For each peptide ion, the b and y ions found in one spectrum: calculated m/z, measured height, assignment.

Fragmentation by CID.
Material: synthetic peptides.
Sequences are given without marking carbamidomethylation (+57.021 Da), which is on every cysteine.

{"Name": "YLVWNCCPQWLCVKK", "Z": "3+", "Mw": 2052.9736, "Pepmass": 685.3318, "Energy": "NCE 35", "peaks": [[275.208, 24, "y2"], [277.155, 1132, "b2"], [324.199, 32, "y5++"], [374.276, 20, "y3"], [376.223, 390, "b3"], [417.239, 52, "y6++"], [481.268, 32, "y7++"], [529.794, 86, "y8++"], [534.307, 211, "y4"], [562.302, 211, "b4"], [609.810, 369, "y9++"], [647.391, 197, "y5"], [676.345, 621, "b5"], [689.825, 31, "y10++"], [746.846, 2151, "y11++"], [833.470, 119, "y6"], [836.376, 54, "b6"], [839.886, 7251, "y12++"], [889.420, 10000, "y13++"], [945.962, 532, "y14++"], [954.441, 38, "b14++"], [961.529, 23, "y7"], [996.407, 49, "b7"], [1058.582, 120, "y8"], [1093.459, 13, "b8"], [1218.612, 15, "y9"], [1221.518, 28, "b9"], [1378.643, 14, "y10"], [1407.597, 3, "b10"], [1492.686, 5, "y11"], [1520.681, 1, "b11"], [1779.780, 5, "b13"]]}

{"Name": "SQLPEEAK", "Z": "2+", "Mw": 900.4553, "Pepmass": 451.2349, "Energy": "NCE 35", "peaks": [[147.113, 71, "y1"], [216.098, 6973, "b2"], [218.150, 395, "y2"], [287.148, 38, "y5++"], [329.182, 3975, "b3"], [343.690, 78, "y6++"], [347.193, 123, "y3"], [407.719, 221, "y7++"], [426.235, 60, "b4"], [476.235, 98, "y4"], [555.277, 134, "b5"], [573.288, 10000, "y5"], [684.320, 428, "b6"], [686.372, 9785, "y6"], [755.357, 156, "b7"], [814.430, 9, "y7"]]}

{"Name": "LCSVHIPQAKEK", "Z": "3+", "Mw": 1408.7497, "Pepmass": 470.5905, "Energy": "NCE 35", "peaks": [[147.113, 62, "y1"], [202.629, 1, "y3++"], [238.147, 4, "y4++"], [274.122, 1165, "b2"], [276.155, 105, "y2"], [299.144, 687, "b5++"], [302.177, 12, "y5++"], [350.703, 2729, "y6++"], [355.686, 990, "b6++"], [361.154, 96, "b3"], [404.213, 110, "b7++"], [404.250, 110, "y3"], [407.245, 615, "y7++"], [460.222, 60, "b4"], [475.287, 61, "y4"], [475.775, 229, "y8++"], [503.761, 52, "b9++"], [525.309, 538, "y9++"], [568.825, 10000, "y10++"], [597.281, 1791, "b5"], [603.346, 102, "y5"], [632.329, 189, "b11++"], [648.840, 4595, "y11++"], [700.399, 2343, "y6"], [710.365, 1108, "b6"], [807.418, 12, "b7"], [813.483, 114, "y7"], [935.477, 14, "b8"], [950.542, 32, "y8"], [1006.514, 40, "b9"]]}

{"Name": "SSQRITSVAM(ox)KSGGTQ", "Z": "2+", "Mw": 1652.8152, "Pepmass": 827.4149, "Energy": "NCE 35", "peaks": [[248.124, 30, "y2"], [303.130, 55, "b3"], [305.146, 8, "y3"], [362.167, 9, "y4"], [398.187, 32, "y8++"], [430.235, 6, "b8++"], [449.199, 87, "y5"], [459.231, 124, "b4"], [465.754, 14, "b9++"], [491.237, 37, "y10++"], [539.271, 26, "b10++"], [572.315, 209, "b5"], [577.294, 341, "y6"], [598.303, 2, "y12++"], [603.319, 2, "b11++"], [646.835, 250, "b12++"], [673.363, 511, "b6"], [675.346, 79, "b13++"], [676.354, 52, "y13++"], [703.856, 50, "b14++"], [724.329, 193, "y7"], [740.383, 223, "y14++"], [754.380, 297, "b15++"], [760.395, 295, "b7"], [795.367, 10000, "y8"], [859.463, 1278, "b8"], [894.435, 113, "y9"], [930.500, 726, "b9"], [981.467, 151, "y10"], [1077.536, 539, "b10"], [1082.515, 110, "y11"], [1195.599, 39, "y12"], [1205.631, 477, "b11"], [1292.663, 68, "b12"], [1349.684, 6, "b13"], [1406.706, 18, "b14"], [1479.758, 11, "y14"], [1507.753, 30, "b15"]]}

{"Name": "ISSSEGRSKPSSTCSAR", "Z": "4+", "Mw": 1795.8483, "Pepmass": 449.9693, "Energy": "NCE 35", "peaks": [[167.098, 60, "y3++"], [175.119, 149, "y1"], [201.123, 4734, "b2"], [246.156, 113, "y2"], [247.113, 190, "y4++"], [333.188, 424, "y3"], [341.153, 47, "y6++"], [343.849, 34, "b10+++"], [359.180, 95, "b7++"], [372.860, 316, "b11+++"], [375.187, 22, "b4"], [401.870, 180, "b12+++"], [402.696, 250, "b8++"], [412.875, 261, "y11+++"], [431.882, 10000, "y12+++"], [433.195, 1798, "y8++"], [435.553, 770, "b13+++"], [488.896, 128, "b14+++"], [493.219, 444, "y4"], [497.243, 162, "y9++"], [503.907, 4465, "y14+++"], [504.230, 4465, "b5"], [515.270, 186, "b10++"], [517.907, 309, "b15+++"], [540.759, 145, "y10++"], [541.586, 115, "b16+++"], [558.786, 81, "b11++"], [561.251, 445, "b6"], [561.929, 195, "y16+++"], [594.266, 121, "y5"], [618.809, 68, "y11++"], [647.320, 160, "y12++"], [681.298, 189, "y6"], [711.841, 143, "y13++"], [755.357, 219, "y14++"], [768.331, 98, "y7"], [776.357, 57, "b15++"], [804.385, 18, "b8"], [865.383, 382, "y8"]]}